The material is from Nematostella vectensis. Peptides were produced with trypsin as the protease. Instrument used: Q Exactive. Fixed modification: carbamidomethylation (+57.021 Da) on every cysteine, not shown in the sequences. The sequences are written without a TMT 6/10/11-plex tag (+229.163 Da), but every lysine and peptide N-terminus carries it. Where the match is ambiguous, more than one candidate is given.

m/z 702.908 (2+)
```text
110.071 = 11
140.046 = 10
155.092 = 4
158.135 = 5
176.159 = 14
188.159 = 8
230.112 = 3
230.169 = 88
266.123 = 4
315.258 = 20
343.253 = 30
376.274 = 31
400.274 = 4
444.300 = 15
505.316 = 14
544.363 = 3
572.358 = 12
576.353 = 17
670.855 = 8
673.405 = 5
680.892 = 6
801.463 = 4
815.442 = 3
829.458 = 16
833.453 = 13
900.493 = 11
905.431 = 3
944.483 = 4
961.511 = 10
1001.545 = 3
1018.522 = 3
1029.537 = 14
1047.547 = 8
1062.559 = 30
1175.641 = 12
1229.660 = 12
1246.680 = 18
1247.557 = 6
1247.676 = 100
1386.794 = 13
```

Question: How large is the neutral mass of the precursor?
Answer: In daltons, 1403.801, from (m/z − 1.00728) × 2.

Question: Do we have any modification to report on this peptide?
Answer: Nope.

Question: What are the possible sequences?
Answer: {"LTQEQAEK": "99%"}

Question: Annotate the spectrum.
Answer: {"internal-TQ": 230.11, "whole tag": 230.17, "a1": 315.26, "b1": 343.25, "y1": 376.27, "b2": 444.30, "y2": 505.32, "a3": 544.36, "b3": 572.36, "y3": 576.35, "a5": 801.46, "y5-H2O": 815.44, "b5": 829.46, "y5": 833.45, "b6": 900.49, "y6-NH3": 944.48, "y6": 961.51, "a7": 1001.55, "b7": 1029.54, "y7": 1062.56}

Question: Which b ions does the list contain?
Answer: b1, b2, b3, b5, b6 and b7.

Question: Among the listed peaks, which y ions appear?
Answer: y1, y2, y3, y5, y6 and y7.